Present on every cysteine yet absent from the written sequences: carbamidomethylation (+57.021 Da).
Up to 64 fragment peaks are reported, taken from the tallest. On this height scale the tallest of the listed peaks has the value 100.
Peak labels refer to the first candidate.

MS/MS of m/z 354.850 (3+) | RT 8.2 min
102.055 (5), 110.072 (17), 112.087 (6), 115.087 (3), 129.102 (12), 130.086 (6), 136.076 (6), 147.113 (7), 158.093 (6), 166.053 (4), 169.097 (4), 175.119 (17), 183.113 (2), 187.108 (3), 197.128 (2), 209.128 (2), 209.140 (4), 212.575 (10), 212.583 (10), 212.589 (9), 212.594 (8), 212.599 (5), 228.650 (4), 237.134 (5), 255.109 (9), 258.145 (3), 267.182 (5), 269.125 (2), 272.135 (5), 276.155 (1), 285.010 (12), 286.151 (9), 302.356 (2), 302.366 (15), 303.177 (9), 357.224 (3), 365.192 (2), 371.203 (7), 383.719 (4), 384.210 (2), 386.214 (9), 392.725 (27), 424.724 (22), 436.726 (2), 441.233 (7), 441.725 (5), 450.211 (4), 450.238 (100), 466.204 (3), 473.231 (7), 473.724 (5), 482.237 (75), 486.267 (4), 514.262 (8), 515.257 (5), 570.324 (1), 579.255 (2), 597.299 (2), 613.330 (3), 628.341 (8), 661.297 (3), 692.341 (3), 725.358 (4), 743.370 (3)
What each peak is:
175.119 → y1 +R
303.177 → y2 +Q
450.211 → y3 +M(+15.99)
579.255 → y4 +E
692.341 → y5 +L
424.724 → y6^2+ +R
482.237 → y7^2+ +D
371.203 → b3 +VDR
613.330 → b5 +LE
158.093 → y1-17
286.151 → y2-17
386.214 → y3-64
515.257 → y4-64
628.341 → y5-64
392.725 → y6-64^2+
450.238 → y7-64^2+
473.231 → y7-18^2+
473.724 → y7-17^2+
187.108 → a2
514.262 → int(DRLE)
102.055 → immonium E
112.087 → immonium R-17
Best hit: VDRLEM(+15.99)QR
Estimated confidence: very high
Modifications: oxidation on M6 | Intensity explained: 61% | Bonds covered: 7 of 7 | Residues whose order the peaks leave open: none

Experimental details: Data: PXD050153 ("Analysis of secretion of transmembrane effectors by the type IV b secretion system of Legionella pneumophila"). The sample was taken from Legionella pneumophila. Proteins were digested with trypsin. Fragment spectra were generated by HCD and measured on Q Exactive.